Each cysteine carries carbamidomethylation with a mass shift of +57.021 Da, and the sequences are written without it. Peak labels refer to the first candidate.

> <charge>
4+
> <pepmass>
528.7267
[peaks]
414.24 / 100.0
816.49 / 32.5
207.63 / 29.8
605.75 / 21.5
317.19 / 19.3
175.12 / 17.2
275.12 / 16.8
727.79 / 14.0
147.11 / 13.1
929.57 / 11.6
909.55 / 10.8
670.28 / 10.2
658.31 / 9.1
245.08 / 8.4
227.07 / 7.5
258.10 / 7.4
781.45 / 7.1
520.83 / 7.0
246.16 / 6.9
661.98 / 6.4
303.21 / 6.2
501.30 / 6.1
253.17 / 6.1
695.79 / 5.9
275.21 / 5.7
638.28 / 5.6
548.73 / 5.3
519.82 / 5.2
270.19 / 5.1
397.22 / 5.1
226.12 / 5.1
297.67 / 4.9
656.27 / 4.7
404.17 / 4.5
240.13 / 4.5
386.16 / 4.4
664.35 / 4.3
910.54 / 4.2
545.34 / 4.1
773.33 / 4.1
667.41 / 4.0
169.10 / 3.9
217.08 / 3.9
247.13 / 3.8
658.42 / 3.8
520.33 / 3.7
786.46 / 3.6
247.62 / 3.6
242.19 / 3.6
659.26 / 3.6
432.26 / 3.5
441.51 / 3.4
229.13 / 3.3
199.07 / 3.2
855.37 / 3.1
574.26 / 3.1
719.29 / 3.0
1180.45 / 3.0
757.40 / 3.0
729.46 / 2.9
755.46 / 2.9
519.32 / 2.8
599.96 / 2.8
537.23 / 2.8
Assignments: [(169.10, "internal PA"), (175.12, "y1"), (207.63, "y4^2"), (217.08, "internal ED-28"), (227.07, "internal ED-18"), (229.13, "y2-17"), (240.13, "internal PAA"), (245.08, "internal ED"), (246.16, "y2"), (247.13, "a2"), (275.12, "b2"), (317.19, "y3"), (386.16, "b3-18"), (397.22, "y4-17"), (404.17, "b3"), (414.24, "y4"), (548.73, "b8^2"), (605.75, "b9^2"), (658.31, "y6"), (670.28, "b10^2"), (727.79, "b11^2"), (773.33, "y7")]
Matches: {"HHEM(+15.99)PREYNEDEDPAAR": "secure, 99%"}
Molecular formula: C86H126N28O33S
Intensity explained: 56%
Bond coverage: 10 of 16
Observed mass: 2110.878 Da

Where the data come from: Sampled organism(s): Mus musculus. These spectra were measured on Q Exactive Plus.